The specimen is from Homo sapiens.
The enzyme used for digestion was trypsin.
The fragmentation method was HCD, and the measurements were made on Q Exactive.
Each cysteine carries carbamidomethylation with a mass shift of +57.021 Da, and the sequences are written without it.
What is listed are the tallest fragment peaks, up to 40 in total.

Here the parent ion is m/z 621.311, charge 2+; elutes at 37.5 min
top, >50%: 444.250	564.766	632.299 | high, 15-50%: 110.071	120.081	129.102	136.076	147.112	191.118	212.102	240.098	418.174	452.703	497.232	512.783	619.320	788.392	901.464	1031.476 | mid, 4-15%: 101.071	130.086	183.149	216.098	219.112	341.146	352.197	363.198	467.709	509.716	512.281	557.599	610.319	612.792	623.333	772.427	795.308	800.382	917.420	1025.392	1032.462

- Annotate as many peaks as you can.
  [(632.299, "y6"), (564.766, "y11(2+)"), (1031.476, "y10"), (497.232, "int. PNEGV"), (788.392, "y8"), (610.319, "b6"), (341.146, "int. PNE"), (612.792, "parent-17(2+)"), (183.149, "a2"), (363.198, "y3")]

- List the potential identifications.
  IPNEGVPGDSTR
Reliability: 99%

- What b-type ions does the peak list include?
  b6.

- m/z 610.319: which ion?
  m/z 610.319 corresponds to b6, i.e. the first 6 residues (IPNEGV), charge 1+.

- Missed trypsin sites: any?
  Count: 0.

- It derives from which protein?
  Beta-microseminoprotein (MSMB, P08118), residues 25 to 36.